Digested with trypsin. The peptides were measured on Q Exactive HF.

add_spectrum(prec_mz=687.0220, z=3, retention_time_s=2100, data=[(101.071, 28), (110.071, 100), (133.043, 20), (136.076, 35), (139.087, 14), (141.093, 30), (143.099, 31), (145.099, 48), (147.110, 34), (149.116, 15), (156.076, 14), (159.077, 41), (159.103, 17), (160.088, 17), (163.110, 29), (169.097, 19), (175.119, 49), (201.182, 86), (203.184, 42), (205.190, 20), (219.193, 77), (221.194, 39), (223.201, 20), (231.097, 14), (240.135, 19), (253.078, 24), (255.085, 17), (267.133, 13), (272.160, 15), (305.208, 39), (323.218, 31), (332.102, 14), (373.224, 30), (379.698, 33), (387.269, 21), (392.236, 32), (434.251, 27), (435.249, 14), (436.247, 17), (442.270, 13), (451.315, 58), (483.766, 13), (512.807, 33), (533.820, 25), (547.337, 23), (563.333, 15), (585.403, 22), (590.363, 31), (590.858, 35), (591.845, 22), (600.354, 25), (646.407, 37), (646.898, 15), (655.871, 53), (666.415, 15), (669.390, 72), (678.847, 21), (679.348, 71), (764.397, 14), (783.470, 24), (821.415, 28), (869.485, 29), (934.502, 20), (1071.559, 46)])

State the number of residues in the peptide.
It contains 16 residues.

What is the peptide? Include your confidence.
  [iTRAQ8plex]-EIVHIQTGQC[Carbamidomethyl]GNQIGT (99%)

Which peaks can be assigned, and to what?
Q immonium 101.07, H immonium 110.07, C(cam) immonium 133.04, y2-H2O 159.08, y3-H2O 272.16, int(C[Carbamidomethyl]GN) 332.10, b4++ 392.24, b1 434.25, b6++ 512.81, b2 547.34, b7++ 563.33, b8++ 591.85, b3 646.41, b9++ 655.87, b11++ 764.40, b4 783.47, b12++ 821.42

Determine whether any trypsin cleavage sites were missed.
None were missed.